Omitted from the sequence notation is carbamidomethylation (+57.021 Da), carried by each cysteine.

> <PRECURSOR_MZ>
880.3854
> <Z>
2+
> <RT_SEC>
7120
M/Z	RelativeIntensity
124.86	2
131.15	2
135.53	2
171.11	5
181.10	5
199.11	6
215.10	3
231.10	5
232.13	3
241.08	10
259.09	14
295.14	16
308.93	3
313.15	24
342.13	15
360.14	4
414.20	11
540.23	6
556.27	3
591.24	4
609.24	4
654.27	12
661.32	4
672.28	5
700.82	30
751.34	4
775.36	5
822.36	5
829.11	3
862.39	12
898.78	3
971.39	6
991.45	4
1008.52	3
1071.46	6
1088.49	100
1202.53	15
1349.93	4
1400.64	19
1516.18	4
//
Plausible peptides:
1) EETPTNPESNKGDENV: 99%
Modified residues: none | Calculated monoisotopic mass: 1758.7544 Da | Cleavages seen: 8 of 15 | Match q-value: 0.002 | Order taken from the database: P4-T5, P7-E8, K11-E14, N15-V16
Annotation:
171.11: internal TP-CO
181.10: internal TP-H2O
199.11: internal TP
215.10: y2-NH3
231.10: a2
232.13: y2
241.08: b2-H2O
259.09: b2
295.14: internal PTN-H2O
313.15: internal PTN
342.13: b3-H2O
360.14: b3
414.20: internal TPTN
540.23: b5-H2O
654.27: b6-H2O
661.32: y6
672.28: b6
700.82: y13++
751.34: y14++
775.36: y7
862.39: y8
1071.46: y10-NH3
1088.49: y10
1202.53: y11
1400.64: y13

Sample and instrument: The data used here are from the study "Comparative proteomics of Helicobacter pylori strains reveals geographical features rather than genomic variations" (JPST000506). Sample details: organism: Helicobacter pylori. For digestion, trypsin was used.